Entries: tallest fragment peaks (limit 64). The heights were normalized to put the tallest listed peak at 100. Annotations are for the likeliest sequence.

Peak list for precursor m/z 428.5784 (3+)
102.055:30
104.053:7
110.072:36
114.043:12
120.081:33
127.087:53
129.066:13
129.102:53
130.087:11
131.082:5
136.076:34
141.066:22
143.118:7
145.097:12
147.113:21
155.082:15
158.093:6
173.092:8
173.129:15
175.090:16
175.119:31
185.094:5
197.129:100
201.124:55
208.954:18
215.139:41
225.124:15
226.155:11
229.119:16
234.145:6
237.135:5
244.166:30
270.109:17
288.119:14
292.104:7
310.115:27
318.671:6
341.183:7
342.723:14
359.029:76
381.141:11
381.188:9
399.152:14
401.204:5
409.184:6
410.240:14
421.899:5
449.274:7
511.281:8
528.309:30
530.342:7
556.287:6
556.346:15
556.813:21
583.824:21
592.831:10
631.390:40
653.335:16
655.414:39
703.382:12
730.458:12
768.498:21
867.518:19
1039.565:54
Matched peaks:
102.055	E immonium
129.102	y1-H2O
130.087	y1-NH3
147.113	y1
201.124	a2
226.155	y2-H2O
229.119	b2
244.166	y2
270.109	int. EGT-H2O
288.119	int. EGT
401.204	int. GTEI
410.240	y4-H2O
449.274	y8++
528.309	y10++
556.346	y5
583.824	y11-H2O++
592.831	y11++
655.414	y6
768.498	y7
Peptide matches:
#1 VEGTEIVKPSPK - 99%
Modifications: none
Chemical formula: C57H98N14O19
Precursor mass error: +0.1 ppm
Explained intensity: 32%
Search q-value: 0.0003
Organism: Mus musculus

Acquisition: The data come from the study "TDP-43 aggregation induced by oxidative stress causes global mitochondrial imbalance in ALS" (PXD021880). Derived from Mus musculus. Cleaved with trypsin. The instrument was Q Exactive HF. Charge deconvolution was applied to those fragments whose charge was readable.